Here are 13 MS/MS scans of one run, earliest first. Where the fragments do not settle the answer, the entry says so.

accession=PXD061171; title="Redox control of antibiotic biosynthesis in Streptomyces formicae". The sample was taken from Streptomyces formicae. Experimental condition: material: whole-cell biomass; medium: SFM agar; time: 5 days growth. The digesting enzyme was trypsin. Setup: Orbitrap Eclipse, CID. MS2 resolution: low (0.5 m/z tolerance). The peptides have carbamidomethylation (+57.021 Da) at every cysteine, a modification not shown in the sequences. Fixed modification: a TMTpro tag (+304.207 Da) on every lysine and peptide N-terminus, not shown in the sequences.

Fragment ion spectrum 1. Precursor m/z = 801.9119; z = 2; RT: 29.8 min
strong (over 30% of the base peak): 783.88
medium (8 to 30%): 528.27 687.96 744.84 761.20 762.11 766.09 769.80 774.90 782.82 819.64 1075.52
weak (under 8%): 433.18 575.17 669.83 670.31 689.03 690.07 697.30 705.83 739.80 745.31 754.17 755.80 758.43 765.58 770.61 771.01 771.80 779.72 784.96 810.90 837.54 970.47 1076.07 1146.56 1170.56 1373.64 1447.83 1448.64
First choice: QAEAQQDAPANR (good, 90%)
Precursor error: +0.6 ppm | Intensity explained: 10% | Protein's organism: Streptomyces formicae | Measured neutral mass: 1601.809 Da
Peak annotations: 528.27: y5, 970.47: y9, 1170.56: y11 +AE, 433.18: b1 +Q, 1075.52: b7, 1146.56: b8 +A

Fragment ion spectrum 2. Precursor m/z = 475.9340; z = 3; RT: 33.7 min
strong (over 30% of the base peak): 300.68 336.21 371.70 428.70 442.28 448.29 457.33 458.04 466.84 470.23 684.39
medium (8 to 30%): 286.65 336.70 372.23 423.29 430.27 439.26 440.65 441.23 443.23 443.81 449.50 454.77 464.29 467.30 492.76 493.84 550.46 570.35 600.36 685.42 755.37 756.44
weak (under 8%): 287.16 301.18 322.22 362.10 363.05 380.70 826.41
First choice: GTHAANGAPIGR (firm, 99%)
Precursor error: -0.5 ppm | Intensity explained: 62% | Protein's organism: Streptomyces formicae | Measured neutral mass: 1424.780 Da
Peak annotations: 442.28: y4, 570.35: y6 +GA, 684.39: y7 +N, 755.37: y8 +A, 826.41: y9 +A, 322.22: y10+++ +H, 362.10: b1 +G, 600.36: b3 +TH, 300.68: b3++, 336.21: b4++ +A, 371.70: b5++ +A, 428.70: b6++ +N, 457.33: b7++ +G, 492.76: b8++ +A, 448.29: b7-H2O++, 470.23: prec-H2O+++, 443.23: y4 13C, 685.42: y7 13C, 756.44: y8 13C

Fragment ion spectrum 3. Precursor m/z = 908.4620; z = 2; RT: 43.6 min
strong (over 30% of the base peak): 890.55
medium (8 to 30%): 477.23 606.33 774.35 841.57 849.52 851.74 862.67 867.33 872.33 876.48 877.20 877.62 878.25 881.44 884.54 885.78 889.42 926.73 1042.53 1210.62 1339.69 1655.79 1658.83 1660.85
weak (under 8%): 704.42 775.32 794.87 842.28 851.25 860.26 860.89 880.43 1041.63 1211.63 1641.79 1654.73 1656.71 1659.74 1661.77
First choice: GDEPAPAVAGGSAGAER (good, 90%)
Precursor error: +0.6 ppm | Intensity explained: 23% | Protein's organism: Streptomyces formicae | Measured neutral mass: 1814.909 Da
Peak annotations: 704.42: y8, 1042.53: y12, 1210.62: y14 +PA, 1339.69: y15 +E, 477.23: b2 +GD, 606.33: b3 +E, 774.35: b5 +PA, 1041.63: b8 +PAV, 1641.79: b16, 1211.63: y14 13C

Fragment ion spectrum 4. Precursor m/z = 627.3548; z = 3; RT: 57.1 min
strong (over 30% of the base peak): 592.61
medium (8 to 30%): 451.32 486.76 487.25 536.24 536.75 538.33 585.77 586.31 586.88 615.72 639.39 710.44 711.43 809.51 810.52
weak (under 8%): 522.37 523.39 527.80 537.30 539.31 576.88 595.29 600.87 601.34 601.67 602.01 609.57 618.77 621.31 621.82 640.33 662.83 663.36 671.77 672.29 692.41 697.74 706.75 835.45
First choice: FGNPDHVVATSK (firm, 99%)
Precursor error: -1.2 ppm | Intensity explained: 35% | Protein's organism: Streptomyces formicae | Measured neutral mass: 1879.043 Da
Peak annotations: 451.32: y1 +K, 538.33: y2 +S, 639.39: y3 +T, 710.44: y4 +A, 809.51: y5 +V, 835.45: b5, 486.76: b6++ +H, 536.75: b7++ +V, 586.31: b8++ +V, 539.31: y2 13C, 640.33: y3 13C, 711.43: y4 13C

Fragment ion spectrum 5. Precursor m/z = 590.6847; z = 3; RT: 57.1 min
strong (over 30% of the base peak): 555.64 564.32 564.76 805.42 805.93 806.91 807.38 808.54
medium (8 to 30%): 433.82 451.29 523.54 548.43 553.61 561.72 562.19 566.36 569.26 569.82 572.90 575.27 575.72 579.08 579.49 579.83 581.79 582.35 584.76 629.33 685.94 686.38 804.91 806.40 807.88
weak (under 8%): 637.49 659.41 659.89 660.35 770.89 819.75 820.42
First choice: KEYEVLPAGR (good, 90%)
Precursor error: -0.6 ppm | Intensity explained: 9% | Protein's organism: Streptomyces formicae | Measured neutral mass: 1769.032 Da
Peak annotations: 433.82: b2++ +KE, 579.83: b4++ +YE, 629.33: b5++ +V, 685.94: b6++ +L, 584.76: prec-H2O+++

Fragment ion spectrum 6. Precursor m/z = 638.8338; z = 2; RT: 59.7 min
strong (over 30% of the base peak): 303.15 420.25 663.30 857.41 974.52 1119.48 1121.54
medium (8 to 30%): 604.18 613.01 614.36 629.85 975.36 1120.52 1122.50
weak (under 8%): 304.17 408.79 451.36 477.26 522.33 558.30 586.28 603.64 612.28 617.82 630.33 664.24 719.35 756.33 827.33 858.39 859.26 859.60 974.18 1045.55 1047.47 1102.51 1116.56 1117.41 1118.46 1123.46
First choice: DGWPVDAGR (firm, 99%)
Precursor error: -0.2 ppm | Intensity explained: 59% | Protein's organism: Streptomyces formicae | Measured neutral mass: 1275.653 Da
Peak annotations: 303.15: y3 +AGR, 614.36: y6 +PVD, 857.41: y8 +GW, 420.25: b1 +D, 477.26: b2 +G, 663.30: b3 +W, 974.52: b6 +PVD, 1045.55: b7 +A, 1102.51: b8 +G, 629.85: prec-H2O++, 664.24: b3 13C, 858.39: y8 13C, 975.36: b6 13C

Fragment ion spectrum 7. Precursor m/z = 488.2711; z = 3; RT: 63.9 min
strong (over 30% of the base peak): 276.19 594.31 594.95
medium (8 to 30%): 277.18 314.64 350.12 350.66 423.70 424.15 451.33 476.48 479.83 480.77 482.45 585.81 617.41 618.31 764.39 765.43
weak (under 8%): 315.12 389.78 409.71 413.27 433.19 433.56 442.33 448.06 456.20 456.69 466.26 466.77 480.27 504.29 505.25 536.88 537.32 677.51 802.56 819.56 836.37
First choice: ADHAFLLDTR (firm, 99%)
Precursor error: +1.0 ppm | Intensity explained: 43% | Protein's organism: Streptomyces formicae | Measured neutral mass: 1461.791 Da
Peak annotations: 276.19: y2 +TR, 504.29: y4 +LD, 617.41: y5 +L, 764.39: y6 +F, 314.64: b3++ +ADH, 350.12: b4++ +A, 423.70: b5++ +F, 480.27: b6++ +L, 536.88: b7++ +L, 594.31: b8++ +D, 482.45: prec-H2O+++

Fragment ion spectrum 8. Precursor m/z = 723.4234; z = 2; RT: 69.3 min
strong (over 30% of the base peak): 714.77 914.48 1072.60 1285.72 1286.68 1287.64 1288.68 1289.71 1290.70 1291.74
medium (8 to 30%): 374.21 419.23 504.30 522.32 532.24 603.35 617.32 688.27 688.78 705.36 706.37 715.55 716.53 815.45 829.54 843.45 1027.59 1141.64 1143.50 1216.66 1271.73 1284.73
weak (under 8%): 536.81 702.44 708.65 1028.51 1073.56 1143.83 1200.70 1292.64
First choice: NLALLNEAGAR (firm, 99%)
Precursor error: -0.0 ppm | Intensity explained: 41% | Protein's organism: Streptomyces formicae | Measured neutral mass: 1444.832 Da
Peak annotations: 374.21: y4, 617.32: y6 +NE, 843.45: y8 +LL, 914.48: y9 +A, 1027.59: y10 +L, 419.23: b1 +N, 532.24: b2 +L, 603.35: b3 +A, 716.53: b4 +L, 829.54: b5 +L, 1072.60: b7 +NE, 1143.83: b8 +A, 1200.70: b9 +G, 1271.73: b10 +A, 504.30: a2, 714.77: prec-H2O++, 1028.51: y10 13C, 1073.56: b7 13C

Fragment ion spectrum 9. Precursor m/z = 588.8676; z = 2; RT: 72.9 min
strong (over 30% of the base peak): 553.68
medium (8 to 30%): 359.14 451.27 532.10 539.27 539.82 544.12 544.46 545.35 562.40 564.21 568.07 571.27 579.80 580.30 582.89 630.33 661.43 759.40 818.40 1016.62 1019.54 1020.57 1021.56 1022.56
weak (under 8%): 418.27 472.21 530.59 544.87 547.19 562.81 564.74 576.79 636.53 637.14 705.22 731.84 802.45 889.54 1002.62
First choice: LTLGEALR (fair, 70%); alternatively LEVATALR (speculative, 25%)
Measured neutral mass: 1175.721 Da
Peak annotations, assuming the first: 359.14: y3 +ALR, 545.35: y5 +GE, 759.40: y7 +TL, 418.27: b1 +L, 818.40: b5, 889.54: b6 +A, 1002.62: b7 +L, 661.43: a4, 579.80: prec-H2O++

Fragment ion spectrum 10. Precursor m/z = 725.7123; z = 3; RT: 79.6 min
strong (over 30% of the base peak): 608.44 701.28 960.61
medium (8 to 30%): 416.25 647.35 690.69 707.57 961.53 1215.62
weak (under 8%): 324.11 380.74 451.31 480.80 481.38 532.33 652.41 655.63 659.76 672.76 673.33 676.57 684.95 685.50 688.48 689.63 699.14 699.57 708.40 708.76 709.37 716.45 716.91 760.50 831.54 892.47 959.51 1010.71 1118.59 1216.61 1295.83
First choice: AAAEIAEPPEGFGVDELR (good, 90%)
Precursor error: -1.3 ppm | Intensity explained: 63% | Protein's organism: Streptomyces formicae | Measured neutral mass: 2174.115 Da
Peak annotations: 532.33: y4, 688.48: y6 +GV, 892.47: y8 +GF, 1118.59: y10 +PE, 1215.62: y11 +P, 608.44: y11++, 672.76: y12++ +E, 647.35: b4, 760.50: b5 +I, 380.74: b5++, 831.54: b6 +A, 416.25: b6++, 960.61: b7 +E, 480.80: b7++, 961.53: b7 13C, 1216.61: y11 13C

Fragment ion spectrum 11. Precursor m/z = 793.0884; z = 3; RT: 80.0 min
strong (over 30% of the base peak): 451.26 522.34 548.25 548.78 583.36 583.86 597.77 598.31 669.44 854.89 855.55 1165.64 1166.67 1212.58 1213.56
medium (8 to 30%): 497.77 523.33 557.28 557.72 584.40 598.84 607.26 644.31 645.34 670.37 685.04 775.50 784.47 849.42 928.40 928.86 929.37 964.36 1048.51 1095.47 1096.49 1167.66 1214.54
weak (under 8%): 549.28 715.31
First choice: VADDGSYTVPDGNLFAK (good, 90%)
Precursor error: -1.0 ppm | Intensity explained: 56% | Protein's organism: Streptomyces formicae | Measured neutral mass: 2376.243 Da
Peak annotations: 451.26: y1 +K, 522.34: y2 +A, 669.44: y3 +F, 1165.64: y8, 583.36: y8++, 849.42: b6, 557.28: b8++ +YT, 1212.58: b9 +V, 607.26: b9++, 854.89: b14++, 928.86: b15++ +F, 964.36: b16++ +A, 1095.47: b8-H2O, 548.25: b8-H2O++, 597.77: b9-H2O++, 523.33: y2 13C, 670.37: y3 13C, 1096.49: b8-H2O 13C, 1213.56: b9 13C

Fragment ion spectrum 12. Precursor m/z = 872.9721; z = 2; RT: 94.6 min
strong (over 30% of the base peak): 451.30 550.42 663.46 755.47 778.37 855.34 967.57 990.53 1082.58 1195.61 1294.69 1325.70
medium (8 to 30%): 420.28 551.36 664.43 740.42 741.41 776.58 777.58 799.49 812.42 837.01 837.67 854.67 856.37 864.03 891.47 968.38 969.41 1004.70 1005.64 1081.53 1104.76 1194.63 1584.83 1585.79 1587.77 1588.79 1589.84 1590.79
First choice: DGWDLVPPTVWR (good, 90%)
Precursor error: +1.6 ppm | Intensity explained: 44% | Protein's organism: Streptomyces formicae | Measured neutral mass: 1743.930 Da
Peak annotations: 755.47: y6, 854.67: y7 +V, 967.57: y8 +L, 1082.58: y9 +D, 1325.70: y11 +GW, 420.28: b1 +D, 778.37: b4 +GWD, 891.47: b5 +L, 990.53: b6 +V, 663.46: y11++ or b3, 864.03: prec-H2O++, 968.38: y8 13C

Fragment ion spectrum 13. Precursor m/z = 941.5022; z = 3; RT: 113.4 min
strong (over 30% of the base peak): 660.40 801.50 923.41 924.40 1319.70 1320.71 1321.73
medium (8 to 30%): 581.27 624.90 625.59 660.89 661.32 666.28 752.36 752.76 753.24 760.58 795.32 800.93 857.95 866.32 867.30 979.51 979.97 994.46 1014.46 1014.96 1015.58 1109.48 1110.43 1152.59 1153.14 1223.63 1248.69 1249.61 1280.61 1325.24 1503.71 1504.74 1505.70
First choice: ALDGVFLDLAPIALDAGAEFDSAAR (good, 90%)
Precursor error: +0.9 ppm | Intensity explained: 65% | Protein's organism: Streptomyces formicae | Measured neutral mass: 2821.485 Da
Peak annotations: 666.28: y6, 795.32: y7 +E, 866.32: y8 +A, 923.41: y9 +G, 994.46: y10 +A, 1109.48: y11 +D, 1503.71: y15, 752.76: y15++, 1248.69: b9, 1319.70: b10 +A, 660.40: b10++, 800.93: b13++ +PIA, 857.95: b14++ +L, 979.51: b17++ +DAG, 1014.96: b18++ +A, 1152.59: b20++ +EF, 924.40: y9 13C, 1110.43: y11 13C, 1249.61: b9 13C, 1320.71: b10 13C, 1504.74: y15 13C